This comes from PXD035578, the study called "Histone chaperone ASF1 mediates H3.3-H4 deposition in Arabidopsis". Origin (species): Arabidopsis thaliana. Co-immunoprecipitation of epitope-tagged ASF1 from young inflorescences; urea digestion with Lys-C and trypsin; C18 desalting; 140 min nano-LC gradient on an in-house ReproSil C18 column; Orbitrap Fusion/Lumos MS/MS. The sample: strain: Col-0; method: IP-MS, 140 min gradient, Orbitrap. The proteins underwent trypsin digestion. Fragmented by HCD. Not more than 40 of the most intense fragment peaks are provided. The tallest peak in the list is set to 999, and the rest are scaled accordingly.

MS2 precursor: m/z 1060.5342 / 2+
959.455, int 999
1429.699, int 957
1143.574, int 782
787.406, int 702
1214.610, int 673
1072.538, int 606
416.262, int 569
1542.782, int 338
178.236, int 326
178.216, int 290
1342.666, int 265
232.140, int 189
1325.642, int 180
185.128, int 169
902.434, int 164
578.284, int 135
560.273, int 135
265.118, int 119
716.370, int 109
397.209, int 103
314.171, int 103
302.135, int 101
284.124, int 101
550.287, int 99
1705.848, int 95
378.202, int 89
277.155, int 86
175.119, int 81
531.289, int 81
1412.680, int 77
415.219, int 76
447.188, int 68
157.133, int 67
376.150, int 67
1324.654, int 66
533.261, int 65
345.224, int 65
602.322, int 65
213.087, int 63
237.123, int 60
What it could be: {"LAETYLSQAALGDANADAIGR": "99%"}
Mods: none; Elemental formula: C90H146N26O33; Matched intensity: 91%; Bonds covered: 19 of 20; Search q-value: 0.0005; Precursor neutral mass: 2119.054 Da; Cleavage: one end was not made by the enzyme
Peak assignments: 959.46: y10 | 1429.70: y15 | 1143.57: y12 | 787.41: y8 | 1214.61: y13 | 1072.54: y11 | 416.26: y4 | 1542.78: y16 | 1342.67: y14 | 232.14: y2 | 1325.64: y14-17 | 185.13: b2 | 902.43: y9 | 578.28: b5 | 560.27: b5-18 | 265.12: internal TY | 716.37: y7 | 397.21: b4-18 | 314.17: b3 | 302.14: internal AET | 284.12: internal AET-18 | 550.29: a5 | 1705.85: y17 | 378.20: internal TYL | 277.16: internal YL | 175.12: y1 | 531.29: y5 | 1412.68: y15-17 | 415.22: b4 | 157.13: a2 | 1324.65: y14-18 | 345.22: y3 | 602.32: y6 | 237.12: internal TY-28